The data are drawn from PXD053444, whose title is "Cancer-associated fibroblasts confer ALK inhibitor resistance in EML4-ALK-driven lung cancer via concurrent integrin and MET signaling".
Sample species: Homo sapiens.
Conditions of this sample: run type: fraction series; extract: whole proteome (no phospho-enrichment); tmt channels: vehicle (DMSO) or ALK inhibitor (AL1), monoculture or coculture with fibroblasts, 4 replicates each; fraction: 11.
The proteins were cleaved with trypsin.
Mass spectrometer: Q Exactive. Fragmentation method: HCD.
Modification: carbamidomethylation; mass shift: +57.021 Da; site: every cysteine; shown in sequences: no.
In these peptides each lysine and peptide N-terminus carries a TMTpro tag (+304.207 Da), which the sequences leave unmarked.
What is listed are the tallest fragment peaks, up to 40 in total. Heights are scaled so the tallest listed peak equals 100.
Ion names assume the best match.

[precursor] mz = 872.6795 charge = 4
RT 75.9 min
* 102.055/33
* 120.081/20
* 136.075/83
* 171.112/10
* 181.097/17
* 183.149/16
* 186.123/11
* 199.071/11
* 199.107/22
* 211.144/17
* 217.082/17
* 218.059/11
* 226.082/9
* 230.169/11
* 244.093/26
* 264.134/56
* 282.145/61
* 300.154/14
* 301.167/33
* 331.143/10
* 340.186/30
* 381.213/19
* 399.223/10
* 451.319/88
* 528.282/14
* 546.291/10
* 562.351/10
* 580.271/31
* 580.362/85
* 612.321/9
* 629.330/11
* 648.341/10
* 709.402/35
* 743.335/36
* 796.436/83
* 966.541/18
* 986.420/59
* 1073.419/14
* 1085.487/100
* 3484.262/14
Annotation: y1 at 451.319; y2 at 580.362; y3 at 709.402; y4 at 796.436; y6 at 966.541; b2 at 580.271; b3 at 743.335; b5 at 986.420; b6 at 1085.487; y2-H2O at 562.351; int. GL at 171.112; int. PT-H2O at 181.097; int. PL-CO at 183.149; int. SE-H2O at 199.071; int. PT at 199.107; int. PL at 211.144; int. SE at 217.082; int. CG at 218.059; int. EN-H2O at 226.082; int. EN at 244.093; int. PTT-H2O at 282.145; int. PTT at 300.154; int. CGL at 331.143; int. PLE at 340.186; int. VPTT at 399.223; int. PTTVF at 546.291; imm(E) at 102.055; imm(F) at 120.081; imm(Y) at 136.075
Sequence: CDYENVPTTVFTPLEYGACGLSEEK
Confidence in the match: 90%
Calculated monoisotopic mass: 3486.6820 Da; Precursor mass error: +2.0 ppm; Bond coverage: 9 of 24; Protein match: Thioredoxin reductase 1, cytoplasmic (TXNRD1, Q16881); Protein positions: 515-539; Species: Homo sapiens; Order not shown by the fragments: C1-D2, E4-N5, P7-C19, G20-L21